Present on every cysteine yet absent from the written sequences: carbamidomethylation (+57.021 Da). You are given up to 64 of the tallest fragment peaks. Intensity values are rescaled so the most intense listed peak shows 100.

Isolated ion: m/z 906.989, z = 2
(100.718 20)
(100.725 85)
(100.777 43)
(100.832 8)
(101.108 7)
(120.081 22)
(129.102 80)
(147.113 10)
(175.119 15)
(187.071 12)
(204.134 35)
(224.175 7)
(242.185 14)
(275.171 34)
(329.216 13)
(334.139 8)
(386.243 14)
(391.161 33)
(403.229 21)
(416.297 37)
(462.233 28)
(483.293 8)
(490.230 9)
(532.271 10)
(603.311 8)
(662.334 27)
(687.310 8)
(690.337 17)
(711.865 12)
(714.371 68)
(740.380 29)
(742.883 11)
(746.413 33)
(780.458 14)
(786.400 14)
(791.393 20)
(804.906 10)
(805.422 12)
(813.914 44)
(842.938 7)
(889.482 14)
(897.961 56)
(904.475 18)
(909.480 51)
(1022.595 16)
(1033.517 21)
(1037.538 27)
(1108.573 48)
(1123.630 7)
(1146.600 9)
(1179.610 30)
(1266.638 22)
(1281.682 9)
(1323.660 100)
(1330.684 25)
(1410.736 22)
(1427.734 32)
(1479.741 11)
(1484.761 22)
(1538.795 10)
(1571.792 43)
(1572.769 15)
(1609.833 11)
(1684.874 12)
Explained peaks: y1 = 147.113 | y2 = 204.134 | y3 = 275.171 | y4 = 403.229 | y5 = 532.271 | y6 = 603.311 | y7 = 690.337 | y8 = 791.393 | y9 = 904.475 | y10 = 1033.517 | y11 = 1146.600 | y13 = 1330.684 | y14 = 1427.734 | y14^2 = 714.371 | y15 = 1484.761 | y15^2 = 742.883 | y16 = 1571.792 | y16^2 = 786.400 | y17 = 1684.874 | y17^2 = 842.938 | b2 = 242.185 | b3 = 329.216 | b4 = 386.243 | b5 = 483.293 | b8 = 780.458 | b10 = 1022.595 | b11 = 1123.630 | b13 = 1281.682 | b14 = 1410.736 | b15 = 1538.795 | b16 = 1609.833 | b16^2 = 805.422 | y1-18 = 129.102 | b2-18 = 224.175 | a1 = 101.108
First choice: KISGPPSLELTSAEQAGK (confidence 99%)
Modified residues: none; Chemical formula: C78H133N21O28; Calculated mass: 1811.9629 Da; Matched intensity: 44%; Bond coverage: 16 of 17; Order taken from the database: P6-S7
Likely interfering peptide: GEFGVGSAAQYGSADLRK/2 at m/z 906.95, with b2 = 187.071 | b3 = 334.139 | b4 = 391.161 | y3 = 416.297 | b5 = 490.230 | y7 = 746.413 | y8 = 909.480 | y9 = 1037.538 | y10 = 1108.573 | y11 = 1179.610 | y12 = 1266.638 | y13 = 1323.660

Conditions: The sample is from Marchantia polymorpha. Sample details: run type: fraction series; material: thallus with rhizoids; pooled conditions: Tak-1, Tak-2, Mpfer-1, Mpmri-1; extract: strong cation exchange fractionation; fraction: SCX fraction 8. For digestion, trypsin was used. Fragmentation by HCD; spectra measured on Q Exactive Plus.